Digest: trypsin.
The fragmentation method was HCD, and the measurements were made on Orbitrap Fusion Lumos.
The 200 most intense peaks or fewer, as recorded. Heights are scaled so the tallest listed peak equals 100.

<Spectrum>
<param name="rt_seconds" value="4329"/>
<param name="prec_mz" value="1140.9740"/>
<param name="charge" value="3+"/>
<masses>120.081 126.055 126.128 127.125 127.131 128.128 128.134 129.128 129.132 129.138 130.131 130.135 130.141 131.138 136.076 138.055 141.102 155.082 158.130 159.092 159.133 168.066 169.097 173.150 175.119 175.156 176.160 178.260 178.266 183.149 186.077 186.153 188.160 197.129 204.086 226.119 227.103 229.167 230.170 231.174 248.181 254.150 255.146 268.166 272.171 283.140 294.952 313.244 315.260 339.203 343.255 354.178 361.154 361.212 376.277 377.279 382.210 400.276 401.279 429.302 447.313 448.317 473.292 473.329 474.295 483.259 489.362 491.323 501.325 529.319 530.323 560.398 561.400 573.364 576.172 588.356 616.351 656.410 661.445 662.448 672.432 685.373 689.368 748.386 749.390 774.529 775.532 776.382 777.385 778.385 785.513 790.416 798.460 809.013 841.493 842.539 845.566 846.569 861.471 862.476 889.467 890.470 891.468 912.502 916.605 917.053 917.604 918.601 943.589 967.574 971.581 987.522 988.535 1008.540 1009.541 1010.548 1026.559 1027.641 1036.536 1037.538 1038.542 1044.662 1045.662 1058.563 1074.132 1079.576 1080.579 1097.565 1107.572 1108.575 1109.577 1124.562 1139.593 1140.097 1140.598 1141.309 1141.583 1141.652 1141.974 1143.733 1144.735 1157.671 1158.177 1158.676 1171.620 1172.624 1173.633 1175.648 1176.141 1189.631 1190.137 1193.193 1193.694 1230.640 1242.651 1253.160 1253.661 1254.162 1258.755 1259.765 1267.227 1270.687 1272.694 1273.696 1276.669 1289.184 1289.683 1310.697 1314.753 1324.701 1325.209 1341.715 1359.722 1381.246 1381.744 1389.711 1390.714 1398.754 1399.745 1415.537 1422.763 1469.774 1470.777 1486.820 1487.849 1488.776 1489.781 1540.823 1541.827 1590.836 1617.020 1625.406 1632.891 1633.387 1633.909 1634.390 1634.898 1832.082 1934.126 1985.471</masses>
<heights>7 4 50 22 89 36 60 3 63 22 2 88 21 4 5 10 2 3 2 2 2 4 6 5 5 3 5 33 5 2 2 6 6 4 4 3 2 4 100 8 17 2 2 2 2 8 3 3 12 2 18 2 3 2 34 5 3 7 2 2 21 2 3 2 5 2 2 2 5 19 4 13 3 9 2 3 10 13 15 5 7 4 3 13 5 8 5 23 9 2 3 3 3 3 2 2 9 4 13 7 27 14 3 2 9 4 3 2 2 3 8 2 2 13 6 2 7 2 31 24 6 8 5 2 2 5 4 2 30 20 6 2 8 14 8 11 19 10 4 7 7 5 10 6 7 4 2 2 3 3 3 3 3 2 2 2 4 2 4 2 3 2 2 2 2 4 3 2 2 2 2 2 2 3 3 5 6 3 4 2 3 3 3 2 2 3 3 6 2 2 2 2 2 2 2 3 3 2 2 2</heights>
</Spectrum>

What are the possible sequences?
* [TMT6plex]-LGESC[Carbamidomethyl]LFAPANVTSEK[TMT6plex]DVQAALTLAK[TMT6plex], almost certain

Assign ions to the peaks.
| m/z | ion |
|---|---|
| 376.277 | y1 |
| 447.313 | y2 |
| 560.398 | y3 |
| 661.445 | y4 |
| 774.529 | y5 |
| 845.566 | y6 |
| 916.605 | y7 |
| 1044.662 | y8 |
| 1143.733 | y9 |
| 1258.755 | y10 |
| 1832.082 | y13 |
| 1157.671 | y18++ |
| 1193.193 | y19++ |
| 343.255 | b1 |
| 400.276 | b2 |
| 529.319 | b3 |
| 616.351 | b4 |
| 776.382 | b5 |
| 889.467 | b6 |
| 1036.536 | b7 |
| 1107.572 | b8 |
| 1389.711 | b11 |
| 1488.776 | b12 |
| 1253.160 | b19++ |
| 429.302 | y2-H2O |
| 1027.641 | y8-NH3 |
| 1314.753 | y21-NH3++ |
| 315.260 | a1 |
| 501.325 | a3 |
| 588.356 | a4 |
| 748.386 | a5 |
| 861.471 | a6 |
| 1008.540 | a7 |
| 1079.576 | a8 |
| 141.102 | internal AP-CO |
| 169.097 | internal AP |
| 283.140 | internal PAN |
| 354.178 | internal APAN |
| 361.154 | internal SC[Carbamidomethyl]L |
| 382.210 | internal PANV |
| 473.292 | internal K[TMT6plex]D |
| 483.259 | internal PANVT |
| 689.368 | internal SEK[TMT6plex]D |
| 120.081 | immonium F |
| 230.170 | intact tag |
| 126.128 | reporter ion |
| 127.125 | reporter ion |
| 127.131 | reporter ion |
| 128.128 | reporter ion |
| 128.134 | reporter ion |
| 129.128 | reporter ion |
| 129.132 | reporter ion |
| 129.138 | reporter ion |
| 130.131 | reporter ion |
| 130.135 | reporter ion |
| 130.141 | reporter ion |
| 131.138 | reporter ion |
| 231.174 | intact tag iso1 |
| 377.279 | y1 iso1 |
| 401.279 | b2 iso1 |
| 448.317 | y2 iso1 |
| 530.323 | b3 iso1 |
| 561.400 | y3 iso1 |
| 662.448 | y4 iso1 |
| 749.390 | a5 iso1 |
| 775.532 | y5 iso1 |
| 777.385 | b5 iso1 |
| 778.385 | b5 iso2 |
| 846.569 | y6 iso1 |
| 862.476 | a6 iso1 |
| 890.470 | b6 iso1 |
| 891.468 | b6 iso2 |
| 917.604 | y7 iso1 |
| 918.601 | y7 iso2 |
| 1009.541 | a7 iso1 |
| 1010.548 | a7 iso2 |
| 1037.538 | b7 iso1 |
| 1038.542 | b7 iso2 |
| 1045.662 | y8 iso1 |
| 1080.579 | a8 iso1 |
| 1108.575 | b8 iso1 |
| 1109.577 | b8 iso2 |
| 1144.735 | y9 iso1 |
| 1158.177 | y18++ iso1 |
| 1158.676 | y18++ iso2 |
| 1193.694 | y19++ iso1 |
| 1253.661 | b19++ iso1 |
| 1254.162 | b19++ iso2 |
| 1259.765 | y10 iso1 |
| 1390.714 | b11 iso1 |
| 1489.781 | b12 iso1 |